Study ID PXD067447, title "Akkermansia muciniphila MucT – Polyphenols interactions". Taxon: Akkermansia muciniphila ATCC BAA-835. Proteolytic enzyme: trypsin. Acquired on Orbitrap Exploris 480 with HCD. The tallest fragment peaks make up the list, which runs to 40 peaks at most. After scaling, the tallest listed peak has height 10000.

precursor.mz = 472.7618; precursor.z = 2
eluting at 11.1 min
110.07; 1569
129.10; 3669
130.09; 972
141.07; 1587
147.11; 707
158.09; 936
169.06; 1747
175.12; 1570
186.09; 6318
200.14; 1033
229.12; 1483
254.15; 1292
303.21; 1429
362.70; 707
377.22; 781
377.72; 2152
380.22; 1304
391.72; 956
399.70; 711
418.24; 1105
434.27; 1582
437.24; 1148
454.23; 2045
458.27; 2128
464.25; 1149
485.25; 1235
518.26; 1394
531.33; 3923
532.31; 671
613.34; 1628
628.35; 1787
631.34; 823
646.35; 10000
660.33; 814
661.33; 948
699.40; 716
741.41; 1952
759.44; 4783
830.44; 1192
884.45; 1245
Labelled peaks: {"y1 +K": 147.11, "y2 +R": 303.21, "y3 +D": 418.24, "y4 +L": 531.33, "y5 +D": 646.35, "y6 +I": 759.44, "y6²⁺": 380.22, "y7²⁺ +N": 437.24, "b2 +AN": 186.09, "y1-H2O": 129.10, "y1-NH3": 130.09, "b2-NH3": 169.06, "a2": 158.09, "prec-NH3²⁺": 464.25, "internal-ID": 229.12}
Top candidate: ANIDLDRK
Assignment confidence: 99%
Next best: none
Mods: none
Calculated monoisotopic mass: 943.5087 Da
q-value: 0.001
From protein: Large ribosomal subunit protein bL20 (rplT, B2ULJ1)
Measured neutral mass: 943.509 Da
Order not fixed by the main ion series: none